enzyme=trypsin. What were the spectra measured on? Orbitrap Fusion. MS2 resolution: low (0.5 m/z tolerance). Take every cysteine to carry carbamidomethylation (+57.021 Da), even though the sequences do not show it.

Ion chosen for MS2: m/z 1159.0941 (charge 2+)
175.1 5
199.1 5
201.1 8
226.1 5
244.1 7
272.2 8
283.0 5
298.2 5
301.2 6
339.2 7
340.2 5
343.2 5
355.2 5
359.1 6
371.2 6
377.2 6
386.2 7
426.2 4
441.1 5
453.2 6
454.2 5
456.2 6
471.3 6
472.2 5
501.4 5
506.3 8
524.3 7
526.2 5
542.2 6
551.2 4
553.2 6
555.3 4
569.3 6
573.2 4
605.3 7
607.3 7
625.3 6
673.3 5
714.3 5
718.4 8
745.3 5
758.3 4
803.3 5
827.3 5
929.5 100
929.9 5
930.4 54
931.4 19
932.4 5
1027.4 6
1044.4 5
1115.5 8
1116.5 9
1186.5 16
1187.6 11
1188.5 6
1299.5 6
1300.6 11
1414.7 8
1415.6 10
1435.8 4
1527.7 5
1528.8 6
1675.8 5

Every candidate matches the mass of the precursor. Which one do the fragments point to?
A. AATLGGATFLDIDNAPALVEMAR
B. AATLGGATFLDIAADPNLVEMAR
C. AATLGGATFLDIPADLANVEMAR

AATLGGATFLDIAADPNLVEMAR, option B. Ion matches (b and y): 13 for A, 15 for B and 11 for C.

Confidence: secure, 99%
Matched peaks:
- 175.1: y1
- 377.2: y3
- 506.3: y4
- 605.3: y5
- 718.4: y6
- 929.5: y8
- 1044.4: y9
- 1115.5: y10
- 1186.5: y11
- 1414.7: y13
- 1527.7: y14
- 244.1: b3
- 471.3: b6
- 542.2: b7
- 1027.4: y9-NH3
- 226.1: b3-H2O
- 339.2: b4-H2O
- 453.2: b6-H2O
- 524.3: b7-H2O
- 625.3: b8-H2O
- 386.2: a5
- 1187.6: y11 isotope